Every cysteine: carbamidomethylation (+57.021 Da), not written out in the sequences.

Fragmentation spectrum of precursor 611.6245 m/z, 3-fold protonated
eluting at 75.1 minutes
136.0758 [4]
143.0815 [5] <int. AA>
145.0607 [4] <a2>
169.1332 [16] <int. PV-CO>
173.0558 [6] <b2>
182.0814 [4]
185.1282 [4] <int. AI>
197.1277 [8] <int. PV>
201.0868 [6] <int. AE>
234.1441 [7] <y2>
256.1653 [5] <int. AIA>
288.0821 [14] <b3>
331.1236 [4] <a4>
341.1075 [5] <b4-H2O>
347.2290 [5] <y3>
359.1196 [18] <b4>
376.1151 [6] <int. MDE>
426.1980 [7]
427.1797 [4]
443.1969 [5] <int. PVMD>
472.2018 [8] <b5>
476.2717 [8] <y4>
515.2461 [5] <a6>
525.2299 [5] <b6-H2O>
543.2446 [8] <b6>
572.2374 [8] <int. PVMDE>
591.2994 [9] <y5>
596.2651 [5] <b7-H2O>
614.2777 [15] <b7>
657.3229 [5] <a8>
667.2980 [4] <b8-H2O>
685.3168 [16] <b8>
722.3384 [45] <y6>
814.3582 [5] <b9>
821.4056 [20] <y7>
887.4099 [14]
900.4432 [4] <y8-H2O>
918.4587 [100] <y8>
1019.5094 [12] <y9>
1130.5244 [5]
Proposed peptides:
1. N(+0.98)GDAIAAAETPVMDELSK: very high
Mods: deamidation on N1 | Monoisotopic mass: 1831.8510 Da | Cleavages seen: 15 of 17 | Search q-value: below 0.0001 | From protein: 2,3-bisphosphoglycerate-independent phosphoglycerate mutase (SMACR_03693, A0A8S9A4J1) | Residues: 25-42 | Precursor neutral mass: 1831.852 Da | Residues whose order the peaks leave open: N1-G2, S17-K18

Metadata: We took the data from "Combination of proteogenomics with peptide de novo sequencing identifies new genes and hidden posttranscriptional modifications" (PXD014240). Sample organism: Sordaria macrospora. Experimental condition: strain: R19027 (wild type); genotype: wild type; genome: PRJNA391581; material: mycelium; time: 7 days; medium: BMM liquid medium; method: trypsin digestion, pH 8. Proteolysis was carried out with trypsin.